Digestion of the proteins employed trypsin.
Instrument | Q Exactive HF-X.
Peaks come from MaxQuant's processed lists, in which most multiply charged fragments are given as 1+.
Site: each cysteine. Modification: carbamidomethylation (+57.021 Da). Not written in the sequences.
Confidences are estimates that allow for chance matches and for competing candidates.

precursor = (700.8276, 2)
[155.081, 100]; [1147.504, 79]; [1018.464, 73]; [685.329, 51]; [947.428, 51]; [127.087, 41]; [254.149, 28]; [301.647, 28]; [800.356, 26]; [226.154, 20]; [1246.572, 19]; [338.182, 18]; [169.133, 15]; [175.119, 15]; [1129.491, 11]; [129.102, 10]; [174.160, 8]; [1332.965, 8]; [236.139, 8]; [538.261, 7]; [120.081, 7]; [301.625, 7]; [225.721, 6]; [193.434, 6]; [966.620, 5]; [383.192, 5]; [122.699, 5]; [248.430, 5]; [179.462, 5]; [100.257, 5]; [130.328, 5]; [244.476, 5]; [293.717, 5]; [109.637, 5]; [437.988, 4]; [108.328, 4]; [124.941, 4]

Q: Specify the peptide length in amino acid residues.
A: It has 12 residues.

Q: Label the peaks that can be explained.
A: {"175.12": "y1", "338.18": "y2", "538.26": "y4", "685.33": "y5", "800.36": "y6", "947.43": "y7", "1018.46": "y8", "1147.50": "y9", "1246.57": "y10", "155.08": "b2", "254.15": "b3", "383.19": "b4", "1129.49": "y9-H2O", "236.14": "b3-H2O", "127.09": "a2", "226.15": "a3", "120.08": "Imm-F"}

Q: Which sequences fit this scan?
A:
* GPVEAFDFAEYR, probability 99%

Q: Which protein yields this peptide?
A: Collagen alpha-3(VI) chain isoform X1 (LOC398368, A0A8J1LTS1), residues 2085 to 2096; number of other genes with the same peptide: 2.

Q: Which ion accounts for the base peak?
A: The annotation at m/z 155.081 is b2, which stands for the first 2 residues (GP), charge 1+.

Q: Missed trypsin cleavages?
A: Zero missed sites.